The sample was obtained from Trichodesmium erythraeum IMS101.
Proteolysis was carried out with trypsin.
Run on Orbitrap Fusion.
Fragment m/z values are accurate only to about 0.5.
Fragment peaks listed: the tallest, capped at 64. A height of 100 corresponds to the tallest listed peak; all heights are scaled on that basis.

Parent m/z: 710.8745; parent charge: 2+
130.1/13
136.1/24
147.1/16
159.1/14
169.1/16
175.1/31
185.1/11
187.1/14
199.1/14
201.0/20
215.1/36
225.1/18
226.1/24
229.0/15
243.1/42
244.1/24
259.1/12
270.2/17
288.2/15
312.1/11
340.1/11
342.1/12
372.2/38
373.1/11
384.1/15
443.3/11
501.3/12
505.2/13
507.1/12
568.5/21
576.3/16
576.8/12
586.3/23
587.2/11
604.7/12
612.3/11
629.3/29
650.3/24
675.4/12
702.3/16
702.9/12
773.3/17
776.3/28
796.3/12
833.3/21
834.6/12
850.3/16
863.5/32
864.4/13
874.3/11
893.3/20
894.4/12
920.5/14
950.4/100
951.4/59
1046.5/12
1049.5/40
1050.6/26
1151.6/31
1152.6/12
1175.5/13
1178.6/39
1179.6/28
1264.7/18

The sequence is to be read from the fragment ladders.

A precursor at m/z 710.8745 with charge 2+ means a neutral mass of 1419.734 Da.

y series, reading in from the C-terminus, initial value water plus a proton (19.018):
y1 175.1: +156.1 = R
y2 288.2: +113.1 = L/I
y4 501.3: +213.1 = possibly G + R, or N + V
y5 629.3: +128.0 = K/Q
y6 776.3: +147.0 = F
y7 863.5: +87.2 = S
y8 950.4: +86.9 = S
y9 1049.5: +99.1 = V
y10 1178.6: +129.1 = E
From the last y ion to the whole peptide (MH+): 242.1 = possibly E + L/I, or K/Q + N

b series (read from the N-terminus; start 1.007, a proton):
b2 243.1: +242.1 = possibly E + L/I, or K/Q + N
b3 372.2: +129.1 = E
b 920.5: +548.3 = a gap, not read here

Putting the steps together: {242.1}EVSSF(K/Q){213.1}LR. This is not a full sequence. L stands for leucine or isoleucine, which have the same mass.

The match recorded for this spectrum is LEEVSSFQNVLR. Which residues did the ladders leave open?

242.1 Da is LE, whose residues add up to 242.127.
213.1 Da is NV, whose residues add up to 213.111.
Calculated mass 1419.736 Da; observed 1419.734 Da.

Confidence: secure
Explained peaks: 175.1 (y1), 215.1 (a2), 225.1 (b2-H2O), 243.1 (b2), 270.2 (y2-H2O), 288.2 (y2), 372.2 (b3), 373.1 (b3 isotope), 443.3 (a4), 501.3 (y4), 612.3 (y5-NH3), 629.3 (y5), 776.3 (y6), 863.5 (y7), 864.4 (y7 isotope), 920.5 (b8), 950.4 (y8), 951.4 (y8 isotope), 1049.5 (y9), 1050.6 (y9 isotope), 1178.6 (y10), 1179.6 (y10 isotope)